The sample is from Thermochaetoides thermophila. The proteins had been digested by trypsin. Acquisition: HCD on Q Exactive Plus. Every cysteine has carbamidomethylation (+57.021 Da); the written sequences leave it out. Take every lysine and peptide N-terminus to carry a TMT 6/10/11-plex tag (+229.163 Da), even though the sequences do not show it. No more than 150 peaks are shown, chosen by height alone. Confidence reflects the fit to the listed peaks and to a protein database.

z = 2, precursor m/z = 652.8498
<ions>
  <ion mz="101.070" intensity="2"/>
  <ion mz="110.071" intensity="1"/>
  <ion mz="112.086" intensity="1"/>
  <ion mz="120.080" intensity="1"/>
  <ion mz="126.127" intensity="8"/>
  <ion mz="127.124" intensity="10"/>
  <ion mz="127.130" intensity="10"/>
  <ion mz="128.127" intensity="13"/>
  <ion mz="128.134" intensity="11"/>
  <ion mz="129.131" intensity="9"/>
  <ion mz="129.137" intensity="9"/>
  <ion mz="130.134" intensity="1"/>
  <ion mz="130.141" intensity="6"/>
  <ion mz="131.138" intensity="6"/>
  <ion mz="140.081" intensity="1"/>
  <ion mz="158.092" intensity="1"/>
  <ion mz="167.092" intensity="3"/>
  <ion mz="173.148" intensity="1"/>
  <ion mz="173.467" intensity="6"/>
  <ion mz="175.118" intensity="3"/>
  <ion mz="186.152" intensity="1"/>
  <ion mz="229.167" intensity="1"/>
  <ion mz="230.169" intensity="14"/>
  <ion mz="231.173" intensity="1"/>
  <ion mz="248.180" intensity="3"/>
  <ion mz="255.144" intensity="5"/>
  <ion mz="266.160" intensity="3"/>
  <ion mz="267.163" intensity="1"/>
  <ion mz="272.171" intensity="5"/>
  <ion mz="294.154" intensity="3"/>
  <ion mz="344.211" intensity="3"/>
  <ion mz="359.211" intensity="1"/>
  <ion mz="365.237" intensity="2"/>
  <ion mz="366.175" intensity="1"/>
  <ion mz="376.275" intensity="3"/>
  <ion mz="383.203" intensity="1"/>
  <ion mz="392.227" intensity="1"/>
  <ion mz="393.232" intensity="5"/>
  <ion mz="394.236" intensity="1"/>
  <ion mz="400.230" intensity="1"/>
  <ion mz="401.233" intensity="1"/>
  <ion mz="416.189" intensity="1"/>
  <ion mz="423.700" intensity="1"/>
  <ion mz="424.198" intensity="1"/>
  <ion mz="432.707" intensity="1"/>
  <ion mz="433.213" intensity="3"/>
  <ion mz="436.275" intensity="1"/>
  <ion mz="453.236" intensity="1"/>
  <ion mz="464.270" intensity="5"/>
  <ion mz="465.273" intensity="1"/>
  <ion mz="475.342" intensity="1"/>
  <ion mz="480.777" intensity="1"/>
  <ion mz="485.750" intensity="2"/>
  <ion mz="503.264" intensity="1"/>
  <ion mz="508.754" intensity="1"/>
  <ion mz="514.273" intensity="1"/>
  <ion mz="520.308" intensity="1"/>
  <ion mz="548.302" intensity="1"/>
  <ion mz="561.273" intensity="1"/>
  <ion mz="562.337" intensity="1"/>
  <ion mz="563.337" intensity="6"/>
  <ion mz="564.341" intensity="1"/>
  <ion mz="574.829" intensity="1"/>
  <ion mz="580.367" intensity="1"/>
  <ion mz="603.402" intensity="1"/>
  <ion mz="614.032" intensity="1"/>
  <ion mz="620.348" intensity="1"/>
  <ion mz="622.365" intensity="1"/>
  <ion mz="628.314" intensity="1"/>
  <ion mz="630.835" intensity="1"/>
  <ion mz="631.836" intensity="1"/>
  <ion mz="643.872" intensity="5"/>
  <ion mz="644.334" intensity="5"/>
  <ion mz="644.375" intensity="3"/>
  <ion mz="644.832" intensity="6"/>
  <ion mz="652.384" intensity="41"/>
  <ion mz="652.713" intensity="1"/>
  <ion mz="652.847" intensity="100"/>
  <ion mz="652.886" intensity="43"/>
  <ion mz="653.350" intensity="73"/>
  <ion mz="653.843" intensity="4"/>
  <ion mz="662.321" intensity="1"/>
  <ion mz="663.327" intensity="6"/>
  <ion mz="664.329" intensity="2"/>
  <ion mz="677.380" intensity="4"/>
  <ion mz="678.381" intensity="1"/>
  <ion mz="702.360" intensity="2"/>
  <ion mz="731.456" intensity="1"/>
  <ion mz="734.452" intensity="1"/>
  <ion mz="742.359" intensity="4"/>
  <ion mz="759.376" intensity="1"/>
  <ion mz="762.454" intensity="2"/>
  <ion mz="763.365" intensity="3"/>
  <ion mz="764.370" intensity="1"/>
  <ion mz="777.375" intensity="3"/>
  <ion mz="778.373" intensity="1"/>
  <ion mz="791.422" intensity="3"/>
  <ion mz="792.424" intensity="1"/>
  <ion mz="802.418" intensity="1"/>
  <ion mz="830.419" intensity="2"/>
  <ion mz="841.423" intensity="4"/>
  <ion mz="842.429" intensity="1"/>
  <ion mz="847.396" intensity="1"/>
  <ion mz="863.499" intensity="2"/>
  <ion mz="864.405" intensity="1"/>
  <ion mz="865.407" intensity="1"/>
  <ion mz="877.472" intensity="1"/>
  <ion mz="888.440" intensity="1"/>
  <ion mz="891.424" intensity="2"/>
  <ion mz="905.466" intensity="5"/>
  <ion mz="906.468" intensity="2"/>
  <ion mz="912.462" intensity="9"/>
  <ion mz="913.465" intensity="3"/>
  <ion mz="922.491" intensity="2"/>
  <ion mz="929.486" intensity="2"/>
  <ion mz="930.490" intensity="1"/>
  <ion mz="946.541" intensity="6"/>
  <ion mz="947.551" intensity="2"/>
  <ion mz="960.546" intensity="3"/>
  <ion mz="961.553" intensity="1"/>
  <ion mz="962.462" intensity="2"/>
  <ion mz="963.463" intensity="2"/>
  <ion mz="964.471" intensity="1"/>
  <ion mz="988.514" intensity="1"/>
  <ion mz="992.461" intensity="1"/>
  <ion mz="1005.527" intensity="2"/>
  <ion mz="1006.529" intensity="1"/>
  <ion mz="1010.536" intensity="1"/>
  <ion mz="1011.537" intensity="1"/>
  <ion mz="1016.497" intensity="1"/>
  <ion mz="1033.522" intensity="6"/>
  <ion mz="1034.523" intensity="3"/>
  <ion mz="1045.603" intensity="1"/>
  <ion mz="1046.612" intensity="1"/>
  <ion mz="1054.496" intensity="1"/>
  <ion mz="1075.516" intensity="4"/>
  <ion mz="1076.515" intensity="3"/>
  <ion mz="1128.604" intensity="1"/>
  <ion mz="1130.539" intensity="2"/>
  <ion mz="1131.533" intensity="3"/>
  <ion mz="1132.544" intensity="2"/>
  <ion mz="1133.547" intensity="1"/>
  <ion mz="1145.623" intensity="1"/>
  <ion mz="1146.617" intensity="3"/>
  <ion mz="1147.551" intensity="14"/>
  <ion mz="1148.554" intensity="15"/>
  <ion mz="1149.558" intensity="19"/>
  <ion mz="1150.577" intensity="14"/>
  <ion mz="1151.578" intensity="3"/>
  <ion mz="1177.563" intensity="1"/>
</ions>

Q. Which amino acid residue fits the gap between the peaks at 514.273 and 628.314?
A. The gap is 114.041, which matches asparagine (N), residue mass 114.043.

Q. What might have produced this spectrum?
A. YAVNNNQPR
Estimated confidence: 99%

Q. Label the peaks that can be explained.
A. precursor^2+ 652.847, precursor^2+ iso1 653.350, tag ion 230.169, reporter 128.127, reporter 128.134, reporter 127.130, reporter 127.124, y8 912.462, reporter 129.137, reporter 129.131, reporter 126.127, b7 1033.522, b3 563.337, reporter 130.141, reporter 131.138, precursor-17^2+ iso1 644.832, b2 464.270, y2-17 255.144, b1 393.232, precursor-17^2+ 644.334, b6 905.466, y2 272.171, b4 677.380, y7 841.423, y6 742.359, b5 791.422, y8 iso1 913.465, y1 175.118, b7 iso1 1034.523, a1 365.237, b6 iso1 906.468, a7 1005.527, immonium Q 101.070, b7-17 1016.497, b4 iso1 678.381, y5 628.314, b5 iso1 792.424, y3 400.230, y4 514.273, y7 iso1 842.429, a6 877.472, b6-17 888.440, a7 iso1 1006.529, b3 iso1 564.341, b2 iso1 465.273, y1-17 158.092, a2 436.275, tag ion iso1 231.173, reporter 130.134, immonium R-17 112.086, b1 iso1 394.236, y3-17 383.203

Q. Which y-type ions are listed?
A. y1, y2, y3, y4, y5, y6, y7 and y8.